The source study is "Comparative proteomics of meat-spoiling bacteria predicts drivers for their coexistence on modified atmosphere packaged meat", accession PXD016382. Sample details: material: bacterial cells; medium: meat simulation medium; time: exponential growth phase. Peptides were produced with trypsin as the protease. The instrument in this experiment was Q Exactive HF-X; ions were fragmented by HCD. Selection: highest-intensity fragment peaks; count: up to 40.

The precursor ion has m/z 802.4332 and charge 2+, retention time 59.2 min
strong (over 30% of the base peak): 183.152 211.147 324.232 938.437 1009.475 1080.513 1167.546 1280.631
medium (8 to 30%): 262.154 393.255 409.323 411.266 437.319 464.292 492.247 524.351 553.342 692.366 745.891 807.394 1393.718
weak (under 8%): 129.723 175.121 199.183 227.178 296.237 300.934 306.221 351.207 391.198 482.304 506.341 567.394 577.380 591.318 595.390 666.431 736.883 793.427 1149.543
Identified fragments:
- y1, 175.121
- a2, 183.152
- int(LL-CO), 199.183
- b2, 211.147
- int(LL), 227.178
- y2, 262.154
- a3, 296.237
- b3-H2O, 306.221
- b3, 324.232
- y3, 391.198
- a4, 409.323
- int(PLLS), 411.266
- b4, 437.319
- int(PLLSA), 482.304
- y4, 492.247
- b5-H2O, 506.341
- b5, 524.351
- int(PLLSAA), 553.342
- a6, 567.394
- b6-H2O, 577.380
- y5, 591.318
- b6, 595.390
- b7, 666.431
- y6, 692.366
- y14-H2O²⁺, 736.883
- y14²⁺, 745.891
- parent-H2O²⁺, 793.427
- y7, 807.394
- y8, 938.437
- y9, 1009.475
- y10, 1080.513
- y11-H2O, 1149.543
- y11, 1167.546
- y12, 1280.631
- y13, 1393.718
Best candidate: LPLLSAAMDTVTESR
Match probability: 99%
Modifications: none | Formula: C68H118N18O24S | Precursor mass error: +14.4 ppm | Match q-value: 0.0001